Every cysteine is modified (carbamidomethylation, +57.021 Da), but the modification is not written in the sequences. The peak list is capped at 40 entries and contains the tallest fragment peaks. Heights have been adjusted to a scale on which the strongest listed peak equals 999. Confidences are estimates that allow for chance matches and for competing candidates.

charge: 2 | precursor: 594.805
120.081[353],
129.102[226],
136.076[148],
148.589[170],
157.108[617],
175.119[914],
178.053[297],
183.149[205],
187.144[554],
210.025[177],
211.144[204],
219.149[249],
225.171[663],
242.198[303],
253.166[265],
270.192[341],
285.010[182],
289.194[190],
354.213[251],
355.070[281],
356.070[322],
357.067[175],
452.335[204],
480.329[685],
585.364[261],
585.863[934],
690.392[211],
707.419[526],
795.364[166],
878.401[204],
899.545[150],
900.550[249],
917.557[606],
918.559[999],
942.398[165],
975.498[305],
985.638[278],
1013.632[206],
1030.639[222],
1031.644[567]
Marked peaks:
* 129.102 = y1-H2O
Rank 1: VDEDEEIIVK
Match probability: 60%

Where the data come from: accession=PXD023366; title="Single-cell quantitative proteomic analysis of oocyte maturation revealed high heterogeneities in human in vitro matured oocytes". Origin (species): Homo sapiens. Single-cell label-free proteomics compared human oocytes at the germinal vesicle (immature) stage with metaphase II oocytes matured in vitro or in vivo, to describe protein changes during maturation and heterogeneity of in vitro matured oocytes. Several oocytes were often taken from the same donor. Sample details: material: oocyte (single cell); time: metaphase II; treatment: in vitro maturation. The enzyme used for digestion was trypsin. Mass spectrometer: Q Exactive HF. Fragmentation method: HCD.